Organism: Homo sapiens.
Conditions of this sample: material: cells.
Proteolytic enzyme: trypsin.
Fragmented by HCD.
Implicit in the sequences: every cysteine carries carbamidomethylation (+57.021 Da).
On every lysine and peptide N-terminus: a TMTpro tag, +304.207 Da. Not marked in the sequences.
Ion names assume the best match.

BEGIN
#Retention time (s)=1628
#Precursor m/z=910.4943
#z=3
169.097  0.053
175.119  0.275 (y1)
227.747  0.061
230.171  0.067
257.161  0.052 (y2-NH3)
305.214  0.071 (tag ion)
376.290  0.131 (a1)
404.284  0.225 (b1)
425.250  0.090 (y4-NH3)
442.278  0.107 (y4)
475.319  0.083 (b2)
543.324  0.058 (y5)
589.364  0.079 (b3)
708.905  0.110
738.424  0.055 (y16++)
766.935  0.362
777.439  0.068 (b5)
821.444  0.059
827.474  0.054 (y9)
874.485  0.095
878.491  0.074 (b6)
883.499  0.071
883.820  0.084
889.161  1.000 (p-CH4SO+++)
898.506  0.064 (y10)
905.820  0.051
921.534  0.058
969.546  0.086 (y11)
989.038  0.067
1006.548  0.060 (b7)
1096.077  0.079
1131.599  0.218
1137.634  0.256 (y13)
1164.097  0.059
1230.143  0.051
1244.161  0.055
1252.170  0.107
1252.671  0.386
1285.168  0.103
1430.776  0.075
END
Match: VANTSTQTM[Oxidation]GPR[Dimethyl]PAAAAAAATPAVR
Confidence in the match: 85%
Calculated mass: 2728.4615 Da | Error: -0.2 ppm | Share of listed intensity explained: 56% | Protein match: Polyadenylate-binding protein 1 (PABPC1, P11940) | Location: 482-506 | Protein's organism: Homo sapiens | Observed mass: 2728.461 Da